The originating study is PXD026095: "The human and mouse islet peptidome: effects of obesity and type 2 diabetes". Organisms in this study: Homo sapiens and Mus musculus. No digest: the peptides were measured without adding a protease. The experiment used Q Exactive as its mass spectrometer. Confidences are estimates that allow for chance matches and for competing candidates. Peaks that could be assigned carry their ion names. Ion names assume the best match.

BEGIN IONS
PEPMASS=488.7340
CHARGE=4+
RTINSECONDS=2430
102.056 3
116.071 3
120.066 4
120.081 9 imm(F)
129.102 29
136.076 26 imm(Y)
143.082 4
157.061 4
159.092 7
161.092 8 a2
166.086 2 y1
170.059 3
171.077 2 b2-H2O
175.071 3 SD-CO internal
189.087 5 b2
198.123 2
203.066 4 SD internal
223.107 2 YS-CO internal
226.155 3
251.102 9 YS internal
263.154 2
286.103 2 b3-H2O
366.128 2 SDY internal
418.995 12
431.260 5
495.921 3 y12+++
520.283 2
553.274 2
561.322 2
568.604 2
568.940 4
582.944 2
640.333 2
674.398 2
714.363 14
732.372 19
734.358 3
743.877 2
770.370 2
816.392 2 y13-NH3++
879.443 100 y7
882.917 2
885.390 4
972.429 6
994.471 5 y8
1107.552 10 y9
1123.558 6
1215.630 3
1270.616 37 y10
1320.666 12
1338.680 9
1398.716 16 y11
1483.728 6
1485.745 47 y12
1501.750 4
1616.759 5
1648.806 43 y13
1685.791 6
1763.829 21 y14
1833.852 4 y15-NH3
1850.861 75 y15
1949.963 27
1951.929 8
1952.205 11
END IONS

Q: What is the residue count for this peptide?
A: Residues: 16.

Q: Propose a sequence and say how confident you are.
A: TSDYSKYLDSRRAQDF, 99%

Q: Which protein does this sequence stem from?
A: Pro-glucagon (GCG, P01275, Homo sapiens), residues 59 to 74 (other genes whose proteins hold it: 1).

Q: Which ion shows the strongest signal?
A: The identity of the m/z 879.443 peak is y7: the last 7 residues (SRRAQDF), charge 1+.

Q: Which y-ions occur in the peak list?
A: y1, y7, y8, y9, y10, y11, y12, y13, y14 and y15.